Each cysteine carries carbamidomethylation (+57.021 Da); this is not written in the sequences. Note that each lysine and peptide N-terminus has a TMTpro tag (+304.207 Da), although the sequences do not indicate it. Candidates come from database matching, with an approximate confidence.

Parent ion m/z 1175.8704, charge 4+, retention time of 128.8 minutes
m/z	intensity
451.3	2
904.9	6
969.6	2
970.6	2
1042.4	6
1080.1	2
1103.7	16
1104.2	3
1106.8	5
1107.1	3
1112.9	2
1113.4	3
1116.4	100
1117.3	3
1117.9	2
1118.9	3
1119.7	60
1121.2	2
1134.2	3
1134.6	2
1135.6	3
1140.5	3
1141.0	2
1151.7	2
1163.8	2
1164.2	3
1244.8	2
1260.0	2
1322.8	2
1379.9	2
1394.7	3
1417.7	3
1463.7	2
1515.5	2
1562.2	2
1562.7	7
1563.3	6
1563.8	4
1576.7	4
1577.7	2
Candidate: TLENDEEQEALPSLDKPGWYSQGN[+0.9840]AVHLYELLK
ID confidence: very low
Next best: TLENDEEQEALPSLDKPGWYSQGNAVHLYELLK picked at isotope +1 (very low); TLENDEEQEALPSLDKPGWYSQ[+0.9840]GNAVHLYELLK (very low)
From protein: 5'-nucleotidase domain-containing protein 1 (NT5DC1, Q5TFE4)
Position in protein: 266-298
Species: Homo sapiens
Observed mass: 4699.452 Da
Assignments (best match):
451.3	2	y1
904.9	6	unknown
969.6	2	y5
970.6	2	unknown
1042.4	6	y22+++
1080.1	2	y23+++
1103.7	16	y24+++
1104.2	3	unknown
1106.8	5	unknown
1107.1	3	unknown
1112.9	2	unknown
1113.4	3	unknown
1116.4	100	unknown
1117.3	3	unknown
1117.9	2	unknown
1118.9	3	unknown
1119.7	60	unknown
1121.2	2	unknown
1134.2	3	unknown
1134.6	2	unknown
1135.6	3	b7
1140.5	3	y17++
1141.0	2	unknown
1151.7	2	unknown
1163.8	2	unknown
1164.2	3	unknown
1244.8	2	unknown
1260.0	2	unknown
1322.8	2	unknown
1379.9	2	unknown
1394.7	3	unknown
1417.7	3	unknown
1463.7	2	b10
1515.5	2	unknown
1562.2	2	unknown
1562.7	7	y22++
1563.3	6	unknown
1563.8	4	unknown
1576.7	4	b11
1577.7	2	b11 iso1

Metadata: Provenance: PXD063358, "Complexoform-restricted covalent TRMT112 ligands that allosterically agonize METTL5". Species sampled: Homo sapiens. Sample conditions: strain: Ramos; material: cells; extract: streptavidin enrichment of probe-labelled proteins (protein-directed ABPP); method: TMT multiplex, MS3, Orbitrap; multiplexed conditions: DMSO or competitors FWG-1A, FWG-1B, FWG-2A, FWG-2B (50 µM, 3 h) followed by alkyne probes FWG-3A, FWG-3B, FWG-4A, FWG-4B (10 µM, 1 h); fraction: 08. Digestion of the proteins employed trypsin. These are CID spectra. Low-resolution MS/MS; allow 0.5 m/z on fragment masses.